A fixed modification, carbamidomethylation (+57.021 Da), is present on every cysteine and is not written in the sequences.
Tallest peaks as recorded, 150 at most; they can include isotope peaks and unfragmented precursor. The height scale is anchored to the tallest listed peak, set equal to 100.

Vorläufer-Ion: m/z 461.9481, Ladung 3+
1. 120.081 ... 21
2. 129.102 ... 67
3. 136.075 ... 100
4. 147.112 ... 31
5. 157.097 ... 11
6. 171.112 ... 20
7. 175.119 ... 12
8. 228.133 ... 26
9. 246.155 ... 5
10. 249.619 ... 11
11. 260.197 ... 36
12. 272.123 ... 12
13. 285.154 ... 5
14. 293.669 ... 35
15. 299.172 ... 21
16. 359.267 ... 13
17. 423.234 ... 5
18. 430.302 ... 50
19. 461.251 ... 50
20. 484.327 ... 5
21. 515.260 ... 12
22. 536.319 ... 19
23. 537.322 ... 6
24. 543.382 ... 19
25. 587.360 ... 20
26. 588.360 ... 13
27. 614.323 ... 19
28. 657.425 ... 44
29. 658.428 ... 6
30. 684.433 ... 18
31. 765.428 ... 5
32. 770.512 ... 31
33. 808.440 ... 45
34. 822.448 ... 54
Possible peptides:
1. SKNQGVLNIAVLK	70%
2. SKNQGVLNIAVIK	25%
These differ only by I and L, which have the same mass.
Marked peaks, assuming the first: 147.112 = y1+ | 260.197 = y2+ | 359.267 = y3+ | 430.302 = y4+ | 543.382 = y5+ | 657.425 = y6+ | 770.512 = y7+ | 515.260 = b5+ | 614.323 = b6+ | 129.102 = y1-H2O+ | 249.619 = b5-NH3++ | 285.154 = int. QGV | 299.172 = int. NIA | 658.428 = y6+ isotope

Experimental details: Source species: Pseudomonas putida KT2440. The sample: strain: PaW85 (KT2440 isogenic); material: whole cells; genotype: rluA deletion; medium: M9 glucose + casamino acids; time: mid-log phase. Proteolysis: trypsin. For these measurements the instrument was LTQ Orbitrap XL.